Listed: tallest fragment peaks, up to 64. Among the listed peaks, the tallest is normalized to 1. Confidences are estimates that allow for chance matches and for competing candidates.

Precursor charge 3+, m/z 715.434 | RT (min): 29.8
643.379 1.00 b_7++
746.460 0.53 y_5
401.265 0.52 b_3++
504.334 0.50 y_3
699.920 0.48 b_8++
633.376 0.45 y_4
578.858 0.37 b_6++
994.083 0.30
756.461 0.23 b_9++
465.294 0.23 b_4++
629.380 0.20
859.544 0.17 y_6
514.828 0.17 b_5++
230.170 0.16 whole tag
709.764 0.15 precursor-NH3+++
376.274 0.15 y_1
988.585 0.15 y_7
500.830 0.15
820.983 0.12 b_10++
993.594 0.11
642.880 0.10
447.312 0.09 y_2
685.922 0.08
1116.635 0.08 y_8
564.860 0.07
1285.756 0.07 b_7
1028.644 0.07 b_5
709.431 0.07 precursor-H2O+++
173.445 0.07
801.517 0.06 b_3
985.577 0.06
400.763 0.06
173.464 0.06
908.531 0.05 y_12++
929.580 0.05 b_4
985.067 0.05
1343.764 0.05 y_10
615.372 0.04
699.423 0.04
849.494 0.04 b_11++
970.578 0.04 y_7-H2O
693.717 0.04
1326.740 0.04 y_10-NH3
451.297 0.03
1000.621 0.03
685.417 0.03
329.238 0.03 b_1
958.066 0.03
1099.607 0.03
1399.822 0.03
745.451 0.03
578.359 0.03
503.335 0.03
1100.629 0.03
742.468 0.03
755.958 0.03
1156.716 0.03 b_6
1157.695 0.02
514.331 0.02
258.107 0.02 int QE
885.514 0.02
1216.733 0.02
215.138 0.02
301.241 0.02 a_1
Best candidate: [+229.1629]-VK[+229.1629]DQVQEILEGAK[+229.1629] (secure)
Matched intensity: 76%
Backbone bonds with an ion: 11 of 12
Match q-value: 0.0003
Precursor neutral mass: 2143.280 Da
Residues whose order the peaks leave open: K2-D3

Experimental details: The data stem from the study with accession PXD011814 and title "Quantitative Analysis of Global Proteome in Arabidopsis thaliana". The sample derives from Arabidopsis thaliana. Sample conditions: material: seedling. The proteins underwent trypsin digestion. Instrument and fragmentation method: Q Exactive, HCD.